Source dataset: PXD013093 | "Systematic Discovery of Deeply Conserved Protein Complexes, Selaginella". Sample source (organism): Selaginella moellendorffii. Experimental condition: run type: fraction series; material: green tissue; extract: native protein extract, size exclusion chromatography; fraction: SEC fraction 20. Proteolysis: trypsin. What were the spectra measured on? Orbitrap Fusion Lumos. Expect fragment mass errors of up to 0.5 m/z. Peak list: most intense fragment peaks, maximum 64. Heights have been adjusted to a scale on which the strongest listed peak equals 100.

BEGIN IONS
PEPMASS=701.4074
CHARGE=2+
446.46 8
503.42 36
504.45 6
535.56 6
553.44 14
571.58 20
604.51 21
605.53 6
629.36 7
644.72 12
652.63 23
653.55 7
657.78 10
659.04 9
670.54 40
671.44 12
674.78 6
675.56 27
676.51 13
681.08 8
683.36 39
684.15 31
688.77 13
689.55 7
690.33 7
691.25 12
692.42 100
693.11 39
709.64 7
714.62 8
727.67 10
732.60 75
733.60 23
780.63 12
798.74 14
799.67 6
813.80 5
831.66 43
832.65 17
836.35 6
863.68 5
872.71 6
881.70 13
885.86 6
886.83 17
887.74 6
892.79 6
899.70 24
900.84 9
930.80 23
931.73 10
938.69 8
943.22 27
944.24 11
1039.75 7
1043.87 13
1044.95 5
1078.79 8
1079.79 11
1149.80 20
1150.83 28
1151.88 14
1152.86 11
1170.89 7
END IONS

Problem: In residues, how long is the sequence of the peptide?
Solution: The peptide has 15 residues.

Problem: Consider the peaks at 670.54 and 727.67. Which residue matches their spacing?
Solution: The gap amounts to 57.13; the matching residue is glycine (G) at residue mass 57.02.

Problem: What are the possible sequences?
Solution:
1. ATSVLVVGATGTLGR (almost certain, 99%)

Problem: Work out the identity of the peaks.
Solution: y4 at 446.46, y5 at 503.42, y5 isotope at 504.45, b6-H2O at 553.44, b6 at 571.58, y6 at 604.51, y6 isotope at 605.53, b7-H2O at 652.63, b7-H2O isotope at 653.55, b7 at 670.54, b7 isotope at 671.44, y7 at 675.56, y7 isotope at 676.51, prec-H2O 2+ at 692.42, b8-H2O at 709.64, y8-H2O at 714.62, b8 at 727.67, y8 at 732.60, y8 isotope at 733.60, b9-H2O at 780.63, b9 at 798.74, b9 isotope at 799.67, y9 at 831.66, y9 isotope at 832.65, b10-H2O at 881.70, b10 at 899.70, b10 isotope at 900.84, y10 at 930.80, y10 isotope at 931.73, b11-H2O at 938.69, b12-H2O at 1039.75, y11 at 1043.87, y11 isotope at 1044.95, b13 at 1170.89

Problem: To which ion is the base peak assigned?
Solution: The annotation at m/z 692.42 is prec-H2O 2+, which stands for the whole peptide after loss of water.

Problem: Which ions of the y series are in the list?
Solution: y4, y5, y6, y7, y8, y9, y10 and y11.

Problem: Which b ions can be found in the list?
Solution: b6, b7, b8, b9, b10 and b13.